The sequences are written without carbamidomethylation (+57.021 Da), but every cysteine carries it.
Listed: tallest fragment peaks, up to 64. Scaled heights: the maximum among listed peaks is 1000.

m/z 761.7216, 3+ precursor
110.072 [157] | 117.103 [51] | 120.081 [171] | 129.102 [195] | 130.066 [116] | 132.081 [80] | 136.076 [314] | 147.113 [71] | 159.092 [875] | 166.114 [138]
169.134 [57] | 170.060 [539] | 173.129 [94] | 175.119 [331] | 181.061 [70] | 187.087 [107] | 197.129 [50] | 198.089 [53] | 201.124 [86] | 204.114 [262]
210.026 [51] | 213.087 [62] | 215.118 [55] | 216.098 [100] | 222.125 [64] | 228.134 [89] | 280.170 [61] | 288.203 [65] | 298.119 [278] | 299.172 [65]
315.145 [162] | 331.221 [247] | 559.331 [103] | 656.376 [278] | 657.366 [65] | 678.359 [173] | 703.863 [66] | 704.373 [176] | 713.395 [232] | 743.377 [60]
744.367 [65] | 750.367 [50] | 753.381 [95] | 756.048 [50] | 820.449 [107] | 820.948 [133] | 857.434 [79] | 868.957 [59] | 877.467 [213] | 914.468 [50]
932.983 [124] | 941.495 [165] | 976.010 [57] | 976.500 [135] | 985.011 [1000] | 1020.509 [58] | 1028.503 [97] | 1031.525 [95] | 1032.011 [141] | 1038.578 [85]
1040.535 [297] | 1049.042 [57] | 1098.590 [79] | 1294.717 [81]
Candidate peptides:
  WQSQNDVNPVSLQLDLDRR: high, 99%
Calculated monoisotopic mass: 2282.1404 Da; Precursor error: +1.1 ppm; Share of listed intensity explained: 59%; Bond coverage: 10 of 18; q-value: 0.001; From protein: Laminin subunit beta-3 (LAMB3, Q13751); Neutral mass: 2282.143 Da; Termini: one end was not made by the enzyme
Fragment matches:
159.092 imm W
166.114 y2++
169.134 int(PV-CO)
173.129 int(SL-CO)
175.119 y1
197.129 int(PV)
198.089 int(QS-H2O)
201.124 int(SL)
216.098 int(QS)
280.170 y4++
298.119 b2-NH3
315.145 b2
331.221 y2
559.331 y4
656.376 y11++
713.395 y12++
756.048 precursor-NH3+++
820.449 y14++
820.948 y14++ isotope
868.957 y15-NH3++
877.467 y15++
932.983 y16-NH3++
941.495 y16++
976.010 y17-H2O++
976.500 y17-NH3++
985.011 y17++
1040.535 y18-NH3++
1049.042 y18++
1098.590 y9-NH3
1294.717 y11-NH3

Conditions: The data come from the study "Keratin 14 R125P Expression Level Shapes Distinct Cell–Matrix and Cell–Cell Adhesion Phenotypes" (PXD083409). Species sampled: Homo sapiens. Recorded for this sample: material: integrin adhesion complexes from keratinocytes; time: 72 h culture; extract: DTBP-crosslinked integrin adhesion complex isolation, in-gel trypsin digestion. Protein digestion was performed with trypsin. Measured on Q Exactive HF.